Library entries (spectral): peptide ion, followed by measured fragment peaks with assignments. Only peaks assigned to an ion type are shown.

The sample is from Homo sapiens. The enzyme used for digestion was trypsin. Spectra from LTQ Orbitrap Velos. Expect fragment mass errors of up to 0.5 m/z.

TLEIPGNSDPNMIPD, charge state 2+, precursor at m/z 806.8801
(1382.63 m/z, 100) = b13
(1156.38 m/z, 92) = y11
(1383.59 m/z, 50) = b13 isotope
(1157.41 m/z, 37) = y11 isotope
(457.07 m/z, 20) = b4 or y4-H2O
(1269.47 m/z, 14) = y12 or b12
(1365.55 m/z, 14) = b13-NH3
(344.10 m/z, 10) = y3 or b3
(231.07 m/z, 8) = y2
(1364.56 m/z, 6) = b13-H2O
(571.15 m/z, 6) = y5-H2O
(1366.55 m/z, 5) = b13-NH3 isotope
(429.13 m/z, 4) = a4
(812.32 m/z, 4) = b8
(725.30 m/z, 3) = b7
(927.33 m/z, 2) = b9
Est. probability: 0.99